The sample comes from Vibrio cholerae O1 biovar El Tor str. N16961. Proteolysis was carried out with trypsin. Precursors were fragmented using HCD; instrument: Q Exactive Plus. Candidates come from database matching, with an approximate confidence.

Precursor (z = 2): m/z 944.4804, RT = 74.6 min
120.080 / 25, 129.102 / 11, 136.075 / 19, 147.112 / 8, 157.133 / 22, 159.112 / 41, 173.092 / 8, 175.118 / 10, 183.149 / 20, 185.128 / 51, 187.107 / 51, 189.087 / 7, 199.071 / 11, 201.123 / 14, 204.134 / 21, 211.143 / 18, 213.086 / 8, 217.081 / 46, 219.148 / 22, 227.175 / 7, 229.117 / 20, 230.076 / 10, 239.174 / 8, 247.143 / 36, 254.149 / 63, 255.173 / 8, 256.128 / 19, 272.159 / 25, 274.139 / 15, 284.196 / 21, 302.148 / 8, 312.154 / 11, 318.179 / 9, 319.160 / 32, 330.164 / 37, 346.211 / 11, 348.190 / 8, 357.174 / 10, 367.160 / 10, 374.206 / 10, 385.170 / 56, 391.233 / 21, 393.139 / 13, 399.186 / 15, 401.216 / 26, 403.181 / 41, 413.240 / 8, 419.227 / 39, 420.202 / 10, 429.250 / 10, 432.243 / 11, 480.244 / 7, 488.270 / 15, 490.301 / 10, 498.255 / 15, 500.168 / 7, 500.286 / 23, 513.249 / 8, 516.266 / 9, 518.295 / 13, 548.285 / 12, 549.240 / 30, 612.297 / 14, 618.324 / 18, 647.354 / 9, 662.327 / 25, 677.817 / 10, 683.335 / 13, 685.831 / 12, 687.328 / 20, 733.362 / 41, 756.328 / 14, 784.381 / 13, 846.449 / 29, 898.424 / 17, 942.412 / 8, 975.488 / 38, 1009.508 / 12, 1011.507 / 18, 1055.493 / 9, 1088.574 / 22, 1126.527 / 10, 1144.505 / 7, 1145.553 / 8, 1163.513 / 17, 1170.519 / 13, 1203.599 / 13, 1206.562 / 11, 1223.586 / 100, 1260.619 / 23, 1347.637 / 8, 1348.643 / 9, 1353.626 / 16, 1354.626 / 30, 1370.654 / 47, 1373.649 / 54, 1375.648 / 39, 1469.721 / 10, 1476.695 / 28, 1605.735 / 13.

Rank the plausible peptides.
ATVFVFPDLNTGNTTYK
Probability correct: 99%

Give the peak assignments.
147.112: y1
683.335: y6
784.381: y7
898.424: y8
1011.507: y9
1126.527: y10
1223.586: y11
612.297: y11 2+
1370.654: y12
685.831: y12 2+
1469.721: y13
173.092: b2
272.159: b3
419.227: b4
518.295: b5
129.102: y1-H2O
1206.562: y11-NH3
1353.626: y12-NH3
254.149: b3-H2O
401.216: b4-H2O
500.286: b5-H2O
647.354: b6-H2O
391.233: a4
490.301: a5
346.211: internal VFV
348.190: internal TVF
120.080: F immonium
136.075: Y immonium

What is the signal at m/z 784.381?
Ion y7 is the peak at m/z 784.381: the last 7 residues (TGNTTYK), charge 1+.

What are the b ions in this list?
b2, b3, b4 and b5.

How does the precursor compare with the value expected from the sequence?
theoretical_mz=944.4780; error=+2.6 ppm.

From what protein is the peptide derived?
Phosphate acetyltransferase (pta, Q9KT08), residues 648 to 664.